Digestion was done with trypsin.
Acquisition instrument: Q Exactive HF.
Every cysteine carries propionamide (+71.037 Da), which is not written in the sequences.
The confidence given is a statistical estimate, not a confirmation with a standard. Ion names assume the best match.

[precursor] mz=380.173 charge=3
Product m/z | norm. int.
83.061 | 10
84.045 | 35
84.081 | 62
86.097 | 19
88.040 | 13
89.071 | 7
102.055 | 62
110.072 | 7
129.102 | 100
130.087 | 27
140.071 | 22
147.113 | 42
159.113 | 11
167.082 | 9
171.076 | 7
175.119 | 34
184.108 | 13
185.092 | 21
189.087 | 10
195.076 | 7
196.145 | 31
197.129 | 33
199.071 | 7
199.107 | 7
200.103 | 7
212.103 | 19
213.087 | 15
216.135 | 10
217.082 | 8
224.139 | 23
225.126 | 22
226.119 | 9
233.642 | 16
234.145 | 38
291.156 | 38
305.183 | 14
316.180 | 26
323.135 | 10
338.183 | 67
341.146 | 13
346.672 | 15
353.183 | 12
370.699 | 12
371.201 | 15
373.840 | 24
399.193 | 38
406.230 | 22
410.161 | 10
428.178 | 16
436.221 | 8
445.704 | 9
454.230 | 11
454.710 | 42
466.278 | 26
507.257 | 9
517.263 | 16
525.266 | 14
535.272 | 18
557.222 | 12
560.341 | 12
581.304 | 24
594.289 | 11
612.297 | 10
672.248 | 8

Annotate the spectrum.
y1 +R 175.119, y2 +Y 338.183, y3 +K 466.278, y3 2+ 233.642, y4 +D 581.304, y4 2+ 291.156, y6 2+ +SE 399.193, b2 +[-17.0265]-QT 213.087, y3-NH3 2+ 225.126, y5-H2O 2+ 346.672, y7-H2O 2+ 454.710, b2-H2O 195.076, a1 84.045, a2 185.092, imm(K-NH3) 84.081, imm(D) 88.040, imm(E) 102.055

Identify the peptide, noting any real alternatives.
[-17.0265]-QTESEDKYR
How sure: 99%